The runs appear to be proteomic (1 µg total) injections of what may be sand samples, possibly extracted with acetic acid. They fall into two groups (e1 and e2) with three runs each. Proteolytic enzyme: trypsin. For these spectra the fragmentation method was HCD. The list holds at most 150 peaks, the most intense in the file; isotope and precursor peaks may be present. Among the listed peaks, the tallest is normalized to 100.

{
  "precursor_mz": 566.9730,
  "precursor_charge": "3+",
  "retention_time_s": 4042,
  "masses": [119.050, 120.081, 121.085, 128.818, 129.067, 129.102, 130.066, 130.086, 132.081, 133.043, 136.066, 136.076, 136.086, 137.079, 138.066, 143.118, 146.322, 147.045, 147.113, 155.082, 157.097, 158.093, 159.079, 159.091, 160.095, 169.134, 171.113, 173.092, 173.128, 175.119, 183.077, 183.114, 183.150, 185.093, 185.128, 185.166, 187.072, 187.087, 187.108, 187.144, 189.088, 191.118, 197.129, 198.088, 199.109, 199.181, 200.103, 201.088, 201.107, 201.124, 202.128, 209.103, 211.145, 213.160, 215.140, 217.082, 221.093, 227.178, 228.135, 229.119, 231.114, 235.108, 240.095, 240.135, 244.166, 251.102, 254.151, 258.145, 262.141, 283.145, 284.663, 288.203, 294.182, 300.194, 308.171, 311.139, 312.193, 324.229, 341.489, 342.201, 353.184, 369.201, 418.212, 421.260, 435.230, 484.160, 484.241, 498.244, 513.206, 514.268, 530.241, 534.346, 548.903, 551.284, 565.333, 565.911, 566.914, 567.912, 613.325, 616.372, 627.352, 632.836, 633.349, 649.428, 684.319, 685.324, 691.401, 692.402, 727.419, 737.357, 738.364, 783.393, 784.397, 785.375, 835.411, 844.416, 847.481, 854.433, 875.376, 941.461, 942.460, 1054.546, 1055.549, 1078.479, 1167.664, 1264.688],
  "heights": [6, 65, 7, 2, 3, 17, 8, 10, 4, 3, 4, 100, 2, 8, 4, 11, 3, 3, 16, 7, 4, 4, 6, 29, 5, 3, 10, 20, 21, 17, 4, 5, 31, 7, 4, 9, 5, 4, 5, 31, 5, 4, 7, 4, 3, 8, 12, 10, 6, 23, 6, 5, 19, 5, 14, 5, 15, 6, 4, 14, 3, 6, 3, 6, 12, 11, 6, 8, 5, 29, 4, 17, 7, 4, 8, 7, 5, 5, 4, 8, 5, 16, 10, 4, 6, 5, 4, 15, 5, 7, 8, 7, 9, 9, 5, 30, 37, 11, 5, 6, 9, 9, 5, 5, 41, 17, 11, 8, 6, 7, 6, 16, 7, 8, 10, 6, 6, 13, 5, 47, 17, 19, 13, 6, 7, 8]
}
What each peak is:
175.119,y1 +R
369.201,y3 +GH
498.244,y4 +E
684.319,y5 +W
783.393,y6 +V
854.433,y7 +A
941.461,y8 +S
1054.546,y9 +L
1264.688,y11 +PL
221.093,b2 +YG
435.230,b4 +IT
158.093,y1-NH3
514.268,b5-H2O
627.352,b6-H2O
240.135,internal SAV-H2O
258.145,internal SAV
294.182,internal ITP-H2O
312.193,internal ITP
324.229,internal PLL
136.076,Y immonium
159.091,W immonium
137.079,Y immonium isotope
160.095,W immonium isotope
685.324,y5 isotope
784.397,y6 isotope
942.460,y8 isotope
1055.549,y9 isotope
Shortlist:
* YGITPLLSAVWEGHR | firm, 99%
Modified residues: none | Chemical formula: C79H119N21O21 | Precursor mass error: +4.8 ppm | Measured neutral mass: 1697.897 Da